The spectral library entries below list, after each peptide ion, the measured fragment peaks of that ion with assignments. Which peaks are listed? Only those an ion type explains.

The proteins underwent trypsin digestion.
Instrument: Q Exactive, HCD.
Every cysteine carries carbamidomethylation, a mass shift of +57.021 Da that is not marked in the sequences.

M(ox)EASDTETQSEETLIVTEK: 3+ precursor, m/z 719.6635
101.072 38 immonium Q
102.056 68 immonium E
129.102 35 y1-H2O
130.086 19 y1-NH3
147.113 47 y1
185.165 25 int. IV-CO
189.087 20 int. DT-CO
199.072 19 int. DT-H2O
203.102 9 int. TE-CO
212.103 19 int. TQ-H2O
213.087 28 b2-CH4SO
213.159 16 int. IV
217.082 31 int. DT
230.114 52 int. TQ
231.097 24 int. TE
249.090 19 a2
258.145 17 y2-H2O
276.156 26 y2
277.086 46 b2
328.116 10 int. DTE-H2O
346.124 9 int. DTE
348.121 48 b3
377.203 100 y3
435.157 10 b4
476.272 90 y4
486.183 7 b5-CH4SO
550.185 30 b5
589.357 66 y5
633.221 29 b6-H2O
651.230 36 b6
702.437 28 y6
713.983 6 prec-NH3+++
716.270 18 b7-CH4SO
762.259 19 b7-H2O
780.271 48 b7
803.487 84 y7
863.306 24 b8-H2O
881.316 9 b8
882.323 9 b8 13C
914.518 8 y8-H2O
932.534 76 y8
1009.372 10 b9
1061.580 49 y9
1130.592 20 y10-H2O
1148.604 87 y10
1259.633 9 y11-NH3
Confidence: very high